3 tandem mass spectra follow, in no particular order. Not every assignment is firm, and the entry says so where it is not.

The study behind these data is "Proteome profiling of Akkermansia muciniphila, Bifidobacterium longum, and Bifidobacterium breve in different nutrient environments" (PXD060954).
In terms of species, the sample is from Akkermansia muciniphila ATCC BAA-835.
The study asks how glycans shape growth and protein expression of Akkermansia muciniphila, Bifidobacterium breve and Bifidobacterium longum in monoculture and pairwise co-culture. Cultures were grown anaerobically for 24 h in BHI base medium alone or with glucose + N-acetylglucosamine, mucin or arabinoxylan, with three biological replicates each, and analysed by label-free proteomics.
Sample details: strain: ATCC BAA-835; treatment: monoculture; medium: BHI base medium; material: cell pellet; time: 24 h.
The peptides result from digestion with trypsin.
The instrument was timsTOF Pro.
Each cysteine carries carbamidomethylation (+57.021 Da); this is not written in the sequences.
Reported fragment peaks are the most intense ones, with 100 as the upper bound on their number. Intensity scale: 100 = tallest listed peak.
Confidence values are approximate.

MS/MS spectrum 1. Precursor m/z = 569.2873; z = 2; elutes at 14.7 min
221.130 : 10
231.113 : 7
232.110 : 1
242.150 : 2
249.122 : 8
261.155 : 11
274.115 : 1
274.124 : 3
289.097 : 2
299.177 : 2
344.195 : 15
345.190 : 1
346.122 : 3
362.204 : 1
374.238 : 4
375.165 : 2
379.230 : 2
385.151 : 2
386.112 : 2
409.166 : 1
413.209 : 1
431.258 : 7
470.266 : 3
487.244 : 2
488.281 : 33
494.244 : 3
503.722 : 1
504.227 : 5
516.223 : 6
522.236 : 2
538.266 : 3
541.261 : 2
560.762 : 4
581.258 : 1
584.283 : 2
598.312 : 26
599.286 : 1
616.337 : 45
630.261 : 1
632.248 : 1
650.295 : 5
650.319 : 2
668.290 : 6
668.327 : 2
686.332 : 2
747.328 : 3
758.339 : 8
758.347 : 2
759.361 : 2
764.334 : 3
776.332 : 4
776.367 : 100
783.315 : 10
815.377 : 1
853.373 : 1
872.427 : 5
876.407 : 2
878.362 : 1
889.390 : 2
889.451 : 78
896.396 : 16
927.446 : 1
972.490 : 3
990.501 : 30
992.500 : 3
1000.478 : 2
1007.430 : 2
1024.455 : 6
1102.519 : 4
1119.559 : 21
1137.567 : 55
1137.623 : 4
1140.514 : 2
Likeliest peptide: FTLCQGGLGGK
ID confidence: 0.50
Also possible: FTLCQGGIGGK - 0.50
The I/L forms fit the peaks equally well.
Marked peaks, assuming the first: a2+ at 221.130 | b2-H2O+ at 231.113 | b2+ at 249.122 | y3+ at 261.155 | internal CQ at 289.097 | b3-H2O+ at 344.195 | b3+ at 362.204 | y4+ at 374.238 | internal TLC at 375.165 | y5+ at 431.258 | y10-NH3++ at 487.244 | y6+ at 488.281 | a4+ at 494.244 | b4-H2O+ at 504.227 | b4+ at 522.236 | y7+ at 616.337 | b5+ at 650.295 | b7+ at 764.334 | y8+ at 776.367 | y9-NH3+ at 872.427 | y9+ at 889.451 | y10-H2O+ at 972.490 | y10+ at 990.501 | p+ at 1137.567

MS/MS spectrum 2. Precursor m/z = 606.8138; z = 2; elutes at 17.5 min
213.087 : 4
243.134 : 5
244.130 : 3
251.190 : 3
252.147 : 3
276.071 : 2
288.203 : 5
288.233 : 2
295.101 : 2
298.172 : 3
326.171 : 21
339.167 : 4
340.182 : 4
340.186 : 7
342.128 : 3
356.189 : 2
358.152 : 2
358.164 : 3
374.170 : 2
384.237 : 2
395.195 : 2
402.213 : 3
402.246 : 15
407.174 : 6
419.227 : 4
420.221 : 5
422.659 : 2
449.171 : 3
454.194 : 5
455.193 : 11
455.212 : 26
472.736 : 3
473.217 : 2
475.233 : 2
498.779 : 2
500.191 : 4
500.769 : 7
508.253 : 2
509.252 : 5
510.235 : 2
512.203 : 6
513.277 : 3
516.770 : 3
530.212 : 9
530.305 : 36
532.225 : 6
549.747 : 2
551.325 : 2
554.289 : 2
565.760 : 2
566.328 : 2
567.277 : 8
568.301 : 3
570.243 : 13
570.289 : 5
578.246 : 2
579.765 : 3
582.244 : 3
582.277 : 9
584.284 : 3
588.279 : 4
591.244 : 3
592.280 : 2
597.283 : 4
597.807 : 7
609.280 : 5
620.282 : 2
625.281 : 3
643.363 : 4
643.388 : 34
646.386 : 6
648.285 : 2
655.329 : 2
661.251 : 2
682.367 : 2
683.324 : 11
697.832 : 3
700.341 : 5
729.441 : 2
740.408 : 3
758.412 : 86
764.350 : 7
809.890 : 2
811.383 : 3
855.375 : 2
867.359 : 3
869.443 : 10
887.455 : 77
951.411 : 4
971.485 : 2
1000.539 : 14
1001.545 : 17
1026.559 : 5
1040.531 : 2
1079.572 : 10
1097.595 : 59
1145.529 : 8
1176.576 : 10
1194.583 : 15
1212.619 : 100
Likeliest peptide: DPIEDLQNLR
ID confidence: 0.99
Also possible: none close
Formula: C51H85N15O19
Marked peaks: b2+ at 213.087 | internal IE at 243.134 | y2+ at 288.203 | a3+ at 298.172 | b3+ at 326.171 | internal PIE at 340.186 | y3-H2O+ at 384.237 | y3+ at 402.246 | b4+ at 455.212 | y8++ at 500.769 | y4-NH3+ at 513.277 | y4+ at 530.305 | internal PIEDL at 568.301 | b5+ at 570.243 | p-H2O++ at 597.807 | y5+ at 643.388 | a6+ at 655.329 | b6+ at 683.324 | y6-H2O+ at 740.408 | y6+ at 758.412 | b7+ at 811.383 | y7-H2O+ at 869.443 | y7+ at 887.455 | y8+ at 1000.539 | y8+ iso1 at 1001.545 | y9-H2O+ at 1079.572 | y9+ at 1097.595 | p+ at 1212.619

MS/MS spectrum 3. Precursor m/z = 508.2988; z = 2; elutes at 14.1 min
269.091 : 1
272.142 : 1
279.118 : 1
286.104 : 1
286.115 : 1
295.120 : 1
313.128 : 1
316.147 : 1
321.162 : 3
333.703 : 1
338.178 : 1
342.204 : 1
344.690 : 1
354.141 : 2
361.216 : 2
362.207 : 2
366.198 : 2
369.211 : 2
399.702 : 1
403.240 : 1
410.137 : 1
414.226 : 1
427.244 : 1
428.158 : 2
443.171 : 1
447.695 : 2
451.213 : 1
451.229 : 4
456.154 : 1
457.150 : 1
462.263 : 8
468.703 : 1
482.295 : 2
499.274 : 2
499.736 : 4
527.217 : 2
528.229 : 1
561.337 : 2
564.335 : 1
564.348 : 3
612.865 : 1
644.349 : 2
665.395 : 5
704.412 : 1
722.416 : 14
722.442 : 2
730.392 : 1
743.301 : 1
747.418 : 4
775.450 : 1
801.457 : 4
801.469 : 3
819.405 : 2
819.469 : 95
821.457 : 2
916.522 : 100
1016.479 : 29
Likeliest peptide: VPPGTIIYR
ID confidence: 0.99
Also possible: none close
Formula: C48H78N12O12
Marked peaks: y2+ at 338.178 | internal PGTI at 369.211 | internal PGTII at 482.295 | y4+ at 564.348 | y5+ at 665.395 | y6-H2O+ at 704.412 | y6+ at 722.416 | y7-H2O+ at 801.457 | y7+ at 819.469 | y8+ at 916.522